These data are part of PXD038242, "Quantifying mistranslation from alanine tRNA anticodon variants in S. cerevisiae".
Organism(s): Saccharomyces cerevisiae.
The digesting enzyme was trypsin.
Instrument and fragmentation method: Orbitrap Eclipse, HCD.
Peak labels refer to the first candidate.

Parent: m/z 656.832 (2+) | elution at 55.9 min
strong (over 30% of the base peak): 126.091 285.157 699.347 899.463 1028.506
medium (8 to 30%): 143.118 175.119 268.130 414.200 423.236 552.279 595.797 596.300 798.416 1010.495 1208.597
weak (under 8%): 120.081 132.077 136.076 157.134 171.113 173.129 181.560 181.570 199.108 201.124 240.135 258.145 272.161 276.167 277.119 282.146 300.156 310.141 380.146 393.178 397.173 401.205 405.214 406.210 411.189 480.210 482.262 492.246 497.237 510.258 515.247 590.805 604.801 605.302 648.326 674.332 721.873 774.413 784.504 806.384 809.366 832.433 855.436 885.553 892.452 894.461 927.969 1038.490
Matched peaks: 120.08 = imm F, 126.09 = imm K(ac)-NH3, 143.12 = imm K(ac), 173.13 = TV-CO internal, 175.12 = y1, 201.12 = TV internal, 268.13 = b2-NH3, 272.16 = K(+42.01)E-CO internal, 276.17 = y2, 277.12 = FE internal, 282.15 = K(+42.01)E-H2O internal, 285.16 = b2, 300.16 = K(+42.01)E internal, 397.17 = b3-NH3, 401.21 = K(+42.01)ET internal, 406.21 = y3-NH3, 414.20 = b3, 423.24 = y3, 497.24 = b4-H2O, 515.25 = b4, 552.28 = y4, 590.81 = y9-H2O(2+), 596.30 = b5-H2O, 699.35 = y5, 798.42 = y6, 899.46 = y7, 1010.50 = y8-H2O, 1028.51 = y8
Peptide: NK(+42.01)ETVFEFTR 0.98
PTMs: acetylation on K2; Molecular formula: C59H89N15O19; Matched intensity: 78%; Protein match: ATP-dependent RNA helicase DBP10 (DBP10, Q12389); Location: 684-693; Taxon: Saccharomyces cerevisiae; Measured neutral mass: 1311.649 Da